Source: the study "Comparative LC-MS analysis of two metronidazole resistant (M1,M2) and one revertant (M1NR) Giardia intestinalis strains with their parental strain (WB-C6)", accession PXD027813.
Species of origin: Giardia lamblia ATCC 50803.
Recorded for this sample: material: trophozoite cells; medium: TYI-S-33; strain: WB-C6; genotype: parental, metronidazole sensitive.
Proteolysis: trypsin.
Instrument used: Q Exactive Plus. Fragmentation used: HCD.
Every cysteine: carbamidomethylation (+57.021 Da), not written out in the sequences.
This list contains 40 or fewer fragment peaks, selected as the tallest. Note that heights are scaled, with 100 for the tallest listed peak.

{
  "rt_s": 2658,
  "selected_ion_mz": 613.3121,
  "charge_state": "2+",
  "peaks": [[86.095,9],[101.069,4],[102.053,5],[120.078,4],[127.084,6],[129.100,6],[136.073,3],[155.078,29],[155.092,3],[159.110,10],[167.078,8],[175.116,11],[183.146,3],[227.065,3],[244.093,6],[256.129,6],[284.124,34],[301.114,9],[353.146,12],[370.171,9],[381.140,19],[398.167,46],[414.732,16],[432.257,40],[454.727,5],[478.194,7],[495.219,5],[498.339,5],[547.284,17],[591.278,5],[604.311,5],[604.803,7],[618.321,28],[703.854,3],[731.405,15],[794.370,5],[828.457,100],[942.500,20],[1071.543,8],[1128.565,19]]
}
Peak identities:
86.095: Imm-L/I
244.093: int(EN)
256.129: a3
284.124: b3
301.114: int(GEN)
370.171: a4
381.140: b4-17
398.167: b4
414.732: y8^2+
432.257: y4
478.194: b5-17
495.219: b5
547.284: y5
591.278: b6-17
604.311: precursor-18^2+
604.803: precursor-17^2+
618.321: y6
731.405: y7
794.370: b8
828.457: y8
942.500: y9
1071.543: y10
1128.565: y11
Assignment: PGENPLADGVTR - near certain
Modifications: none; Chemical formula: C51H84N16O19; Monoisotopic mass: 1224.6099 Da; Error: -0.2 ppm; Bonds covered: 8 of 11; Order taken from the database: G9-R12